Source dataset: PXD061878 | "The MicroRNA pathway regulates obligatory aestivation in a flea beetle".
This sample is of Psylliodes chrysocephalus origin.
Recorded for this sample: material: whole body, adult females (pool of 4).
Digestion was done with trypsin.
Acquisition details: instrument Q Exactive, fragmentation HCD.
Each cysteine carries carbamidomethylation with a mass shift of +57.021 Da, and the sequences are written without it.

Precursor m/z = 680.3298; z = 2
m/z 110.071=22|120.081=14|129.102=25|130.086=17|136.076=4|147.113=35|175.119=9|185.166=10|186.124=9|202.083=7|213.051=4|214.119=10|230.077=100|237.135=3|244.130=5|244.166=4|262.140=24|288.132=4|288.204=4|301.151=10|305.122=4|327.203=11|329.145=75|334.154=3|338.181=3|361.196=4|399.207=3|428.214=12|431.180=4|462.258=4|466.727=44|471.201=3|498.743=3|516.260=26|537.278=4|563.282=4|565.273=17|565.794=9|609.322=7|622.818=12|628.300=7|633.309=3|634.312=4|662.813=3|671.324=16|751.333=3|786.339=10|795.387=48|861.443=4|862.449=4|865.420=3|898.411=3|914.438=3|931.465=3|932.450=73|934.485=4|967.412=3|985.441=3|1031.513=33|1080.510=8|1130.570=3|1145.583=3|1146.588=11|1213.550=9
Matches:
1) DNVVHGEFSLDK (confidence 99%)
Error: -1.2 ppm; Intensity explained: 84%; Backbone bonds with an ion: 10 of 11; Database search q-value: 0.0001; From protein: threonine--tRNA ligase (PSYICH_LOCUS6864, A0A9P0CRA3); Position in protein: 677-688; Species: Psylliodes chrysocephalus
Peak assignments:
m/z 110.071=22 "immonium H"|120.081=14 "immonium F"|129.102=25 "y1-18"|130.086=17 "y1-17"|136.076=4 "unknown"|147.113=35 "y1"|175.119=9 "unknown"|185.166=10 "unknown"|186.124=9 "int NV-28"|202.083=7 "a2"|213.051=4 "b2-17"|214.119=10 "int NV"|230.077=100 "b2"|237.135=3 "int VH"|244.130=5 "y2-18"|244.166=4 "unknown"|262.140=24 "y2"|288.132=4 "unknown"|288.204=4 "unknown"|301.151=10 "a3"|305.122=4 "unknown"|327.203=11 "unknown"|329.145=75 "b3"|334.154=3 "unknown"|338.181=3 "unknown"|361.196=4 "unknown"|399.207=3 "unknown"|428.214=12 "b4"|431.180=4 "unknown"|462.258=4 "y4"|466.727=44 "y8^2"|471.201=3 "int HGEF"|498.743=3 "unknown"|516.260=26 "y9^2"|537.278=4 "a5"|563.282=4 "unknown"|565.273=17 "b5"|565.794=9 "y10^2"|609.322=7 "y5"|622.818=12 "y11^2"|628.300=7 "unknown"|633.309=3 "unknown"|634.312=4 "unknown"|662.813=3 "unknown"|671.324=16 "parent-18^2"|751.333=3 "b7"|786.339=10 "unknown"|795.387=48 "y7"|861.443=4 "unknown"|862.449=4 "unknown"|865.420=3 "unknown"|898.411=3 "b8"|914.438=3 "y8-18"|931.465=3 "unknown"|932.450=73 "y8"|934.485=4 "unknown"|967.412=3 "unknown"|985.441=3 "b9"|1031.513=33 "y9"|1080.510=8 "b10-18"|1130.570=3 "y10"|1145.583=3 "unknown"|1146.588=11 "unknown"|1213.550=9 "b11"